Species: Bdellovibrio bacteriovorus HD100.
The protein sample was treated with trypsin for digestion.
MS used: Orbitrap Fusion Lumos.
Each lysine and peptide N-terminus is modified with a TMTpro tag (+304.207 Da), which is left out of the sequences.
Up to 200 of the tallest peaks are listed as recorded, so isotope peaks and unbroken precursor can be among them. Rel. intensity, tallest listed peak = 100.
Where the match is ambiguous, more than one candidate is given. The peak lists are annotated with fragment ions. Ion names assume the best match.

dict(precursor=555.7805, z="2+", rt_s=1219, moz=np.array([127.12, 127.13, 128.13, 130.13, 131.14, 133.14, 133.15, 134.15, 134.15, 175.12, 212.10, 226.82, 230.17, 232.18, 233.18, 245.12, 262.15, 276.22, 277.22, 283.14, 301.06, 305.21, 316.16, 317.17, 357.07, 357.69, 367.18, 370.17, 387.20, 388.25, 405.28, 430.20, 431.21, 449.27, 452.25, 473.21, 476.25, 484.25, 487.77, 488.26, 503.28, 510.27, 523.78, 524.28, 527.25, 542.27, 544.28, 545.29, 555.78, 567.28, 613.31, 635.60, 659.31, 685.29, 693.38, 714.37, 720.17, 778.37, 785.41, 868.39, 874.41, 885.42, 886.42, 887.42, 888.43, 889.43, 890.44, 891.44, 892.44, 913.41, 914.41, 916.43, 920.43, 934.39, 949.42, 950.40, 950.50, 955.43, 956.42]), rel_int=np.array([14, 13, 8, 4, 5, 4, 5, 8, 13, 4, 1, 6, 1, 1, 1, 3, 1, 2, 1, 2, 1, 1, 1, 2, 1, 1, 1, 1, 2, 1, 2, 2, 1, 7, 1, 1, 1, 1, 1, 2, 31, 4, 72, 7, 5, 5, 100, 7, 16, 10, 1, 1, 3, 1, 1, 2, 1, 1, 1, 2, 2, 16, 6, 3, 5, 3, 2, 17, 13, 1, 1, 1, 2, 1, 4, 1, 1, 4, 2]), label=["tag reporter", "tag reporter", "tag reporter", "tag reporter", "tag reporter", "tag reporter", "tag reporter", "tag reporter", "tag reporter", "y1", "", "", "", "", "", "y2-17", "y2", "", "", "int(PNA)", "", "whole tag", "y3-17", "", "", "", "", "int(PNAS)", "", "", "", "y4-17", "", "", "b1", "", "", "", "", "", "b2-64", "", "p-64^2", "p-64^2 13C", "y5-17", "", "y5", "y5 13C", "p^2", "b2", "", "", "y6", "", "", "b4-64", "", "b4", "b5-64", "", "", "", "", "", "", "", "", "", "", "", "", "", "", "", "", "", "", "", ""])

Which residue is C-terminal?
Arginine, R.

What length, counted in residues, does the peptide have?
A total of 7 residues.

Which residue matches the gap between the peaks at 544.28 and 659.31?
Observed difference: 115.03. Matching residue: aspartate (D). Residue mass: 115.03.

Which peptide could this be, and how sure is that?
M(+15.99)DPNASR
Match confidence: strong